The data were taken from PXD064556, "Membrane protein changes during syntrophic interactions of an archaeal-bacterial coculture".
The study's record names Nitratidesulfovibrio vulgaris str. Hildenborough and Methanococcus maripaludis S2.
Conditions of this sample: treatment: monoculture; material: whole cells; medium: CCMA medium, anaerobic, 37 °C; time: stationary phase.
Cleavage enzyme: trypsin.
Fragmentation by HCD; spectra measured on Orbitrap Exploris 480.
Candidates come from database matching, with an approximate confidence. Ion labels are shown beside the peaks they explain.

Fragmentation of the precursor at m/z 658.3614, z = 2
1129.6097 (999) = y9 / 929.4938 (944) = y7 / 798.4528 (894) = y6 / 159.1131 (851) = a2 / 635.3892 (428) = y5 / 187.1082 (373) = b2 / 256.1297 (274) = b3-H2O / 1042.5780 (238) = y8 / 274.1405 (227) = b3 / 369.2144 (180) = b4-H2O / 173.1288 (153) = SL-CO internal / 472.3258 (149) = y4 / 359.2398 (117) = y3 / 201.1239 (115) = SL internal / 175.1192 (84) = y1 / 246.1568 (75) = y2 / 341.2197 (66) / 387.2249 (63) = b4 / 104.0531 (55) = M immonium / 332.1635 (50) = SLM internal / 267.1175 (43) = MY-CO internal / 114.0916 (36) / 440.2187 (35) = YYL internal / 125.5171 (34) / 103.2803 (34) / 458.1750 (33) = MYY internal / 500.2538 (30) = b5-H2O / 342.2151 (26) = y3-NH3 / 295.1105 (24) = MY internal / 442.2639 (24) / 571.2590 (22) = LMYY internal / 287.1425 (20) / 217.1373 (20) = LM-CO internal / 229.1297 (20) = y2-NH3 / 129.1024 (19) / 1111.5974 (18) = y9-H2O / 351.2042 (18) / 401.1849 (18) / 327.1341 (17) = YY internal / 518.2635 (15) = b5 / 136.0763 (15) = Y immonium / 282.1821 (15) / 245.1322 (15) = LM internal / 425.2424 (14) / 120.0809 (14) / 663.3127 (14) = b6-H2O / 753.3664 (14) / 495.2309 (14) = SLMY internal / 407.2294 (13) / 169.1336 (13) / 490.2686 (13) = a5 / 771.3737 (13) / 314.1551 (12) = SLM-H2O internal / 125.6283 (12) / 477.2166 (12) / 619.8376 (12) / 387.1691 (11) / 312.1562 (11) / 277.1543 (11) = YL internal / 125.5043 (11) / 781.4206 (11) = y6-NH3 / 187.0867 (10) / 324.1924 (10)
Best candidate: SVSLMYYLIAR, 99%
PTMs: none
Theoretical neutral mass: 1314.7006 Da
Precursor mass error: +5.8 ppm
Matched intensity: 94%
Bond coverage: 9 of 10